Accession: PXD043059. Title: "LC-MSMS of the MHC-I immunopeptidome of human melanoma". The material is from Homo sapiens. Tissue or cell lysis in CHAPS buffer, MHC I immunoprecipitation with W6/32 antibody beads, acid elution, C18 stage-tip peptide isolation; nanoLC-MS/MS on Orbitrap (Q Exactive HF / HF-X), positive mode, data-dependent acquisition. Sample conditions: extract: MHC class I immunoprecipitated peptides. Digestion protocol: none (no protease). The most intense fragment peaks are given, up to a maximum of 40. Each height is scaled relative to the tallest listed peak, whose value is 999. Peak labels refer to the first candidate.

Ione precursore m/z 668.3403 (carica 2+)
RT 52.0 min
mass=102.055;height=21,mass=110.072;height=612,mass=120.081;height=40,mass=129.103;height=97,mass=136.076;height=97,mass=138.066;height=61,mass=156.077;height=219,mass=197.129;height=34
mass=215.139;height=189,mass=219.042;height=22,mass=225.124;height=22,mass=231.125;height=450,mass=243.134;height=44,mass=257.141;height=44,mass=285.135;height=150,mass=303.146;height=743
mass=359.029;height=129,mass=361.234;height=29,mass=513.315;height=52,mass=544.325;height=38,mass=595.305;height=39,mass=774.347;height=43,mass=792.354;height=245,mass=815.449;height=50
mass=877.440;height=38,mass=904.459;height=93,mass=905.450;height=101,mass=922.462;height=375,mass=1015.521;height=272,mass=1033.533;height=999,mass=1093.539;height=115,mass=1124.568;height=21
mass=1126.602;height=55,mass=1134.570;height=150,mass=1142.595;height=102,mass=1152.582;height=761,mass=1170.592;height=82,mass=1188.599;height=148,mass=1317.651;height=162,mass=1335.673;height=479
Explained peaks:
- a1, 102.055
- imm(H), 110.072
- imm(F), 120.081
- imm(Y), 136.076
- a2, 215.139
- b2-H2O, 225.124
- b2, 243.134
- y2-H2O, 285.135
- y2, 303.146
- RDLK internal, 513.315
- y4, 544.325
- y9-NH3++, 595.305
- b6-H2O, 774.347
- b6, 792.354
- y6, 815.449
- b8-H2O, 1015.521
- b8, 1033.533
- y8, 1093.539
- a9, 1142.595
- b9-H2O, 1152.582
- b9, 1170.592
- precursor, 1335.673
Top candidate: ELYDRDLKHF
ID confidence: 99%
Explained intensity: 70%; Bond coverage: 5 of 9; Observed mass: 1334.666 Da